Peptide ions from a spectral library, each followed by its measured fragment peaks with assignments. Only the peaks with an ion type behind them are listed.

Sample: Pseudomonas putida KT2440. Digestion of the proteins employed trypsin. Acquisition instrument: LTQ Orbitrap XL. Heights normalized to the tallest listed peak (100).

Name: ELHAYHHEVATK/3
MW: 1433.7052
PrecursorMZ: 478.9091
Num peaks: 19
110.072 100 imm H
129.102 53 y1-18
130.086 36 y1-17
147.113 30 y1
209.103 8 HA internal
215.139 38 a2
248.160 13 y2
342.687 38 y6^2+
362.183 10 b3-18
398.202 40 y10^3+
411.218 9 y7^2+
433.220 4 b4-18
472.906 65 prec-18^3+
500.223 18 b8-18^2+
509.229 14 b8^2+
528.268 29 y9^2+
547.305 13 y5
596.796 27 y10^2+
684.370 13 y6
Confidence in the match: 99%